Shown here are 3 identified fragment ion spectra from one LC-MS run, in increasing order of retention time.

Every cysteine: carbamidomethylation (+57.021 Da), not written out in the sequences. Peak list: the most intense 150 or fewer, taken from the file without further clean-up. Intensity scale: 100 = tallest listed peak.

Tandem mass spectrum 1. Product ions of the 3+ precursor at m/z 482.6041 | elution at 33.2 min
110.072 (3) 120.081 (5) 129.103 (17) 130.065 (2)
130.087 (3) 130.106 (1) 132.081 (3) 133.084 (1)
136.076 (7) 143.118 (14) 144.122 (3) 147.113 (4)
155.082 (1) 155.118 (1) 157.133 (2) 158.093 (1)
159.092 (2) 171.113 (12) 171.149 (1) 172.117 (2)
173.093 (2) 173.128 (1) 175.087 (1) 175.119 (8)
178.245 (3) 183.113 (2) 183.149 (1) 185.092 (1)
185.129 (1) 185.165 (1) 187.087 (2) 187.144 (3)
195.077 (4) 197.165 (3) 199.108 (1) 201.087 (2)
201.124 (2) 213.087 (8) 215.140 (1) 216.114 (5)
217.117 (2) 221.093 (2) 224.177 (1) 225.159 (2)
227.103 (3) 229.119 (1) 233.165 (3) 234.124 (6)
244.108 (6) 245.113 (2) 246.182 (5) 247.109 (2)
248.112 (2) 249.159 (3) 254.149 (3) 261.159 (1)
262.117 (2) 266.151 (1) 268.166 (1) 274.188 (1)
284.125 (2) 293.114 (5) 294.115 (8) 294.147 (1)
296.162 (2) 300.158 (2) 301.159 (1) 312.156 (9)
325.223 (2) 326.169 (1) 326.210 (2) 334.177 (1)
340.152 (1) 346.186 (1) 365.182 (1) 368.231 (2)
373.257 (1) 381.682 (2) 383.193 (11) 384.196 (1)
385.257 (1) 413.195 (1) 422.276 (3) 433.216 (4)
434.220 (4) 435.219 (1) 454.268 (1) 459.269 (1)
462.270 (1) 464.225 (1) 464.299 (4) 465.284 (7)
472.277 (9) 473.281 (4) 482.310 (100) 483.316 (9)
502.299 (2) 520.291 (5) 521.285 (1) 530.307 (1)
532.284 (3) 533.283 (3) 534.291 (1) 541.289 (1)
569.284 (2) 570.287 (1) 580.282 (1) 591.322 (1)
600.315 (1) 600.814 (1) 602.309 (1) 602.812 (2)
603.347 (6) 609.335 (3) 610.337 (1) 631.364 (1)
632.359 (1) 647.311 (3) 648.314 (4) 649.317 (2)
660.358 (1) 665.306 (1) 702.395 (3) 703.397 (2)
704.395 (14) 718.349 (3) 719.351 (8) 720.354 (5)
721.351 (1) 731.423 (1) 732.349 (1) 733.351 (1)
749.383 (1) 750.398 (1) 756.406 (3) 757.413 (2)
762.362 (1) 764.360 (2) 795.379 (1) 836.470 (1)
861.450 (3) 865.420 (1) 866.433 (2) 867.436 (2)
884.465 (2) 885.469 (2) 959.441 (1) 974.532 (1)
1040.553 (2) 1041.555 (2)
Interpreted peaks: [(147.113, "y1 +K"), (246.182, "y2 +V"), (472.277, "y4 +PE"), (609.335, "y5 +H"), (756.406, "y6 +F"), (884.465, "y7 +Q"), (1040.553, "y9 +GV"), (602.309, "y10(2+) +Y"), (462.270, "b4"), (836.470, "b7 +VQF"), (600.315, "b10(2+) +HPE"), (129.103, "y1-18"), (130.087, "y1-17"), (454.268, "y4-18"), (591.322, "y5-18"), (434.220, "y7-17(2+)"), (224.177, "b2-18"), (225.159, "b2-17"), (110.072, "H immonium"), (120.081, "F immonium"), (136.076, "Y immonium"), (130.106, "y1-18+i"), (473.281, "y4+i"), (600.814, "b10(2+)+i"), (602.812, "y10(2+)+i"), (610.337, "y5+i"), (757.413, "y6+i"), (885.469, "y7+i"), (1041.555, "y9+i")]
Best match: KLYGVQFHPEVK at M+1
Reliability: confident, 99%
Monoisotopic mass: 1443.7874 Da | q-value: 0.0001

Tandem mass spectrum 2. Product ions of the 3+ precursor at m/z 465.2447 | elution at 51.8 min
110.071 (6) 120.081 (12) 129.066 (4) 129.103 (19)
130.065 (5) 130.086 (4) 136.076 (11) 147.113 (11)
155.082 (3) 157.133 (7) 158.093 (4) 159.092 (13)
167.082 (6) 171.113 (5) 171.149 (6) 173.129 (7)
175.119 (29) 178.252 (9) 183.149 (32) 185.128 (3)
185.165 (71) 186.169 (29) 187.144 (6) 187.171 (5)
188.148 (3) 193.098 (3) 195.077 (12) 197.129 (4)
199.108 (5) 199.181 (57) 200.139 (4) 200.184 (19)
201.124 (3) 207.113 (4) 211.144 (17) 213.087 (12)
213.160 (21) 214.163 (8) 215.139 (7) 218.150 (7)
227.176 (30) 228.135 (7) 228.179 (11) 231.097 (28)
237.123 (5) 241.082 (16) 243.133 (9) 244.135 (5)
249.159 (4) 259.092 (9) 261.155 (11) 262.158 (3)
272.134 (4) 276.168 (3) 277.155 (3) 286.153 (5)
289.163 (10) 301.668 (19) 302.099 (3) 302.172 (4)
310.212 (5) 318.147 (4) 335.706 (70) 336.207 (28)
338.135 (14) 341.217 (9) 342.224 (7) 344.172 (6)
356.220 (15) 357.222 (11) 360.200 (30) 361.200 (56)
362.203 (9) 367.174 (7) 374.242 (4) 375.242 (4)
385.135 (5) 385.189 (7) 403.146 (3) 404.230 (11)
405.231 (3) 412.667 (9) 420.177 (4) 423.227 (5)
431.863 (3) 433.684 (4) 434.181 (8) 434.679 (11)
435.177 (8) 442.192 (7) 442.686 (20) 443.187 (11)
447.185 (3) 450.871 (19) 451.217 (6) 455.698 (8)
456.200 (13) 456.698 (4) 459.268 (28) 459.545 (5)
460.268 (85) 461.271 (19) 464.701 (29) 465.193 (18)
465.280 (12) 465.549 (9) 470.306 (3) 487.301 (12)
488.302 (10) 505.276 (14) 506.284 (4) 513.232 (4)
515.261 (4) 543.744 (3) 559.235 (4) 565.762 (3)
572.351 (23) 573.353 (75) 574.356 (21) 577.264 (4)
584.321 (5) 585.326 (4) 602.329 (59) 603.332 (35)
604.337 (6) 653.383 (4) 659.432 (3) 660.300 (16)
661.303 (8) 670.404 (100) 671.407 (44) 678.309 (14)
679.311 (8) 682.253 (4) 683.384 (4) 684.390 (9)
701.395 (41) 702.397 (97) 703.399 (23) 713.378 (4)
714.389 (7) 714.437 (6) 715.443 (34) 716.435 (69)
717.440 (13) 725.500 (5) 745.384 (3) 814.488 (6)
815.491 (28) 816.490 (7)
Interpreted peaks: [(147.113, "y1 +K"), (218.150, "y2 +A"), (404.230, "y3 +W"), (505.276, "y4 +T"), (602.329, "y5 +P"), (301.668, "y5(2+)"), (276.168, "b2 +FK"), (577.264, "b5 +DDA"), (678.309, "b6 +T"), (129.103, "y1-18"), (130.086, "y1-17"), (200.139, "y2-18"), (201.124, "y2-17"), (584.321, "y5-18"), (660.300, "b6-18"), (120.081, "F immonium"), (159.092, "W immonium"), (302.172, "y5(2+)+i"), (405.231, "y3+i"), (506.284, "y4+i"), (585.326, "y5-18+i"), (603.332, "y5+i"), (604.337, "y5+2i"), (661.303, "b6-18+i"), (679.311, "b6+i")]
Best match: FKDDATIPTWAK at M+1
Reliability: probable, 90%
Monoisotopic mass: 1391.7085 Da | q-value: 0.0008 | Protein's organism: Moorella thermoacetica

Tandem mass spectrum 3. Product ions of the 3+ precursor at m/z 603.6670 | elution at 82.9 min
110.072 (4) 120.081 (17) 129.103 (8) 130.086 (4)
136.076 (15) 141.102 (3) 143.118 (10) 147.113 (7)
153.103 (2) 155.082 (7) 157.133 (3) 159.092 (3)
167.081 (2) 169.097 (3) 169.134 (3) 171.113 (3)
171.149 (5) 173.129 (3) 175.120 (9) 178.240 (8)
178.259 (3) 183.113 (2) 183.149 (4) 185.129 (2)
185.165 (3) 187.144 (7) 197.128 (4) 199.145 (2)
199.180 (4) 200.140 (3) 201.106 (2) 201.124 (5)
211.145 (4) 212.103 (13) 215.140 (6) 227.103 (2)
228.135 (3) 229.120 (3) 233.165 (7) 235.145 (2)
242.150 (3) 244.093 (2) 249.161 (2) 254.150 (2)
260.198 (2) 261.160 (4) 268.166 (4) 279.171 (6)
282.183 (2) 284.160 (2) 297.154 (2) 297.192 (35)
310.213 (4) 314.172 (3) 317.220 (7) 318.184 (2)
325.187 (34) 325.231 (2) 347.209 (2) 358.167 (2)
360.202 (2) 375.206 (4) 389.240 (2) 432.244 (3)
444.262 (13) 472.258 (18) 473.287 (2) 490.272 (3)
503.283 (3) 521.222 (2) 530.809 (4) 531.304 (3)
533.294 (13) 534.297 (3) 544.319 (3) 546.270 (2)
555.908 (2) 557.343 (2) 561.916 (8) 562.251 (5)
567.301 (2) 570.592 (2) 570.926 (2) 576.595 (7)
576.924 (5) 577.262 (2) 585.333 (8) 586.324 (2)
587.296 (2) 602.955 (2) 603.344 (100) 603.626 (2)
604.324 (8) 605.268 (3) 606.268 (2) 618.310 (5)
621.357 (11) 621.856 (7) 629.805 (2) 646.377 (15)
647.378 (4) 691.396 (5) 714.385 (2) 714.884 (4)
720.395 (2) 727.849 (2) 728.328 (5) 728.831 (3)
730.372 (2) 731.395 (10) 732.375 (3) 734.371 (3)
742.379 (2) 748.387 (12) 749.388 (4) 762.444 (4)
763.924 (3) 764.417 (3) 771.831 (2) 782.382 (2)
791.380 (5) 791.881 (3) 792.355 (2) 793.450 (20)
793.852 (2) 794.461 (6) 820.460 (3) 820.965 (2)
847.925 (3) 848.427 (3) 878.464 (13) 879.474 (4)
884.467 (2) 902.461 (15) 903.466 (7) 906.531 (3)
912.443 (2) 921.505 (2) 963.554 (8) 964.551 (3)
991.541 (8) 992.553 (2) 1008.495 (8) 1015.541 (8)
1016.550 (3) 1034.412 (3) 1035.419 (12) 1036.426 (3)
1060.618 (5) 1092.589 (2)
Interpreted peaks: [(147.113, "y1 +K"), (260.198, "y2 +L"), (317.220, "y3 +G"), (432.244, "y4 +D"), (533.294, "y5 +T"), (646.377, "y6 +L"), (793.450, "y7 +F"), (906.531, "y8 +L"), (963.554, "y9 +G"), (1060.618, "y10 +P"), (530.809, "y10(2+)"), (585.333, "b5"), (748.387, "b6 +Y"), (902.461, "b8 +PG"), (1015.541, "b9 +L"), (129.103, "y1-18"), (130.086, "y1-17"), (732.375, "y13-18(2+)"), (211.145, "b2-17"), (310.213, "b3-17"), (284.160, "b5-18(2+)"), (730.372, "b6-18"), (884.467, "b8-18"), (720.395, "a6"), (268.166, "PGL internal"), (318.184, "GLF internal"), (521.222, "VEEY internal"), (120.081, "F immonium"), (136.076, "Y immonium"), (534.297, "y5+i"), (647.378, "y6+i"), (749.388, "b6+i"), (794.461, "y7+i"), (903.466, "b8+i"), (964.551, "y9+i"), (1016.550, "b9+i")]
Best match: KVVEEYPGLFLTDGLK at M+1
Reliability: confident, 99%
Monoisotopic mass: 1806.9768 Da | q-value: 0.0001 | Protein's organism: Moorella thermoacetica

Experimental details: Sample origin: Moorella thermoacetica ATCC 39073. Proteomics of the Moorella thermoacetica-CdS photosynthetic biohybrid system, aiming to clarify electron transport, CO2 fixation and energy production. Proteins extracted with 1% SDS and 8 M urea, sonicated, trypsin digested, C18 spin column cleanup; EASY-nano-LC 1200 coupled to Orbitrap Fusion Lumos, DDA, label-free. Experimental condition: strain: ATCC 39073. Peptides were produced with trypsin as the protease. MS2 spectra: HCD, acquired on Orbitrap Fusion Lumos.